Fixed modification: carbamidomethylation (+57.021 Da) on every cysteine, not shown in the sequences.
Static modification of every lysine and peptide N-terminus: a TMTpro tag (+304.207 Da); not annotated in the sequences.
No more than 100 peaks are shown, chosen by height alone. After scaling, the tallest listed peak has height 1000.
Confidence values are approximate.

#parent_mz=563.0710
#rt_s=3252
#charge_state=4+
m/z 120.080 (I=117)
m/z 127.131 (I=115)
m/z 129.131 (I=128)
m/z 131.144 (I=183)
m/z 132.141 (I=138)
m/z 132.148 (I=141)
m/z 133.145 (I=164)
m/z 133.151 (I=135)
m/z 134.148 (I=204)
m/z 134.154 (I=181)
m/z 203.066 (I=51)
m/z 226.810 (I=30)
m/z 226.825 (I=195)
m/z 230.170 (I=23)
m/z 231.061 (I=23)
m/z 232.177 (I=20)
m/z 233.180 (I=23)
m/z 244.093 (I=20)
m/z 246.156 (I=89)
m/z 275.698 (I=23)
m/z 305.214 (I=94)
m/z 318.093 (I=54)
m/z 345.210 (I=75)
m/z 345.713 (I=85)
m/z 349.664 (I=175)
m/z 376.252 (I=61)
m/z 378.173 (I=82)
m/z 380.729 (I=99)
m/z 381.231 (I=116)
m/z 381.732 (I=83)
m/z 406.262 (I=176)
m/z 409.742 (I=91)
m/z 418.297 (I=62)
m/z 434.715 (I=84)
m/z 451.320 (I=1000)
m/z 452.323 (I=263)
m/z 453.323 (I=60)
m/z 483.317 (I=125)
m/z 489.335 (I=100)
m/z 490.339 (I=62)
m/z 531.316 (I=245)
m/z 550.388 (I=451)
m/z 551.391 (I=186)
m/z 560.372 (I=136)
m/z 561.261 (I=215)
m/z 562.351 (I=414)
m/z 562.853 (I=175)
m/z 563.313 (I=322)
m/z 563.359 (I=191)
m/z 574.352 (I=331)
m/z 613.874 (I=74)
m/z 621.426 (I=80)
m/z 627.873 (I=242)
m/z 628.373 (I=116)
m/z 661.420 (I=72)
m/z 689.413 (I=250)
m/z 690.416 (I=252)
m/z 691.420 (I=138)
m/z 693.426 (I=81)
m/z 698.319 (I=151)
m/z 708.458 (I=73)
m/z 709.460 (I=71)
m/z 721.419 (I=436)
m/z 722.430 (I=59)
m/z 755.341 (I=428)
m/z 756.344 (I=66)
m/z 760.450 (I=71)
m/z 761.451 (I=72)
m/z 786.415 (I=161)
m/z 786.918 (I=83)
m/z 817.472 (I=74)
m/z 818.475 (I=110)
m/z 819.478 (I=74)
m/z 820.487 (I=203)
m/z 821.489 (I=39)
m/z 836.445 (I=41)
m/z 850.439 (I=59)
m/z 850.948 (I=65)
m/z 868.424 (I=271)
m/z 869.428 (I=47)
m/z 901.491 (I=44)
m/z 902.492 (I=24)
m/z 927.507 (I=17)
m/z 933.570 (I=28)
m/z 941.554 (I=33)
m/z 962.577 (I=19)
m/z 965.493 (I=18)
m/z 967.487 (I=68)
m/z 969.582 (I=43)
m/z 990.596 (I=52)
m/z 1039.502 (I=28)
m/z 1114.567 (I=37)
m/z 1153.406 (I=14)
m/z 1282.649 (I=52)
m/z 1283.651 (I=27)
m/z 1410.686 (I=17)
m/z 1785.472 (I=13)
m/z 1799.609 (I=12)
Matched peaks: y1 +K (451.320) | y2 +V (550.388) | y2²⁺ (275.698) | b1 +I (418.297) | b3²⁺ +DK (483.317) | b6²⁺ +TGM (627.873) | b9²⁺ +SDD (786.415) | b10²⁺ +Q (850.439) | y3-NH3 (661.420) | int SDD (318.093) | whole tag (305.214) | reporter ion (127.131) | reporter ion (129.131) | reporter ion (131.144) | reporter ion (132.141) | reporter ion (132.148) | reporter ion (133.145) | reporter ion (133.151) | reporter ion (134.148) | reporter ion (134.154) | y1 M+1 (452.323) | y1 M+2 (453.323) | y2 M+1 (551.391) | b6²⁺ M+1 (628.373) | b9²⁺ M+1 (786.918) | b10²⁺ M+1 (850.948)
Interpretation: IDKTGMSDDQVK
How sure: high
Mods: only the fixed ones | Theoretical neutral mass: 2248.2555 Da | Intensity explained: 37% | Backbone bonds with an ion: 6 of 11 | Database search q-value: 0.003 | Protein match: Uncharacterized protein (Bd0952, Q6MPA7) | Species: Bdellovibrio bacteriovorus | Precursor neutral mass: 2248.255 Da | Stretches of unproven order: D2-K3, T4-M6, S7-D9
Further peaks fit a co-eluting peptide: TPAFVIGHGEEAR (3+, m/z 563.31): y2 (246.156) | y5 (561.261) | b3 (574.352) | y6 (698.319) | b4 (721.419) | y7 (755.341) | b5 (820.487) | y8 (868.424) | b6 (933.570) | b7 (990.596) | y10 (1114.567) | y12 (1282.649)

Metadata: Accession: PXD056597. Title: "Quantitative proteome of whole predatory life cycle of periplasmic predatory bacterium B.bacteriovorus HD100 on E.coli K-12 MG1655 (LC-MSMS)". Sample source (organism): Bdellovibrio bacteriovorus HD100. The proteins were cleaved with trypsin. Run on Orbitrap Fusion Lumos.